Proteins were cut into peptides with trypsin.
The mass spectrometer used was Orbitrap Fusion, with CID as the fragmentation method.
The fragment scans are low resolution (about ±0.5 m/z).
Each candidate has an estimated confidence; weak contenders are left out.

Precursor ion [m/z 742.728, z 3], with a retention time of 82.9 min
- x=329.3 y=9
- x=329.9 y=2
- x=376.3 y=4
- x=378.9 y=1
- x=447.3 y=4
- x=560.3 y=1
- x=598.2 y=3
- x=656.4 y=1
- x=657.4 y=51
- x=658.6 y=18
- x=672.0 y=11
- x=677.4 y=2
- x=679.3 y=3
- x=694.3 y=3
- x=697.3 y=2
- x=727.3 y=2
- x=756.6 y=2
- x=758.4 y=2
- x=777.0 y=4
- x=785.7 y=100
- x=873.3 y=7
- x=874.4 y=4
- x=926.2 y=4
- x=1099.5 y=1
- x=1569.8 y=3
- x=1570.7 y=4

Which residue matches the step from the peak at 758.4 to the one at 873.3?
The distance between the peaks is 114.9, which fits the residue mass of aspartate (D), 115.0.

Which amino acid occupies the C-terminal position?
Lysine (K).

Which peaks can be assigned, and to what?
y(4)^2 = 329.3, y(1) = 376.3, y(2) = 447.3, y(3) = 560.3, b(9)-H2O^2 = 598.2, y(4) = 657.4, y(4) 13C = 658.6, b(10)^2 = 672.0, y(5) = 756.6, b(5) = 758.4, b(12)^2 = 785.7, b(6) = 873.3, b(6) 13C = 874.4, b(8) = 1099.5, b(12) = 1569.8, b(12) 13C = 1570.7

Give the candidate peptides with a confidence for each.
[TMT6plex]-QAEEADPENEQVPLAK[TMT6plex]
P(correct): 99%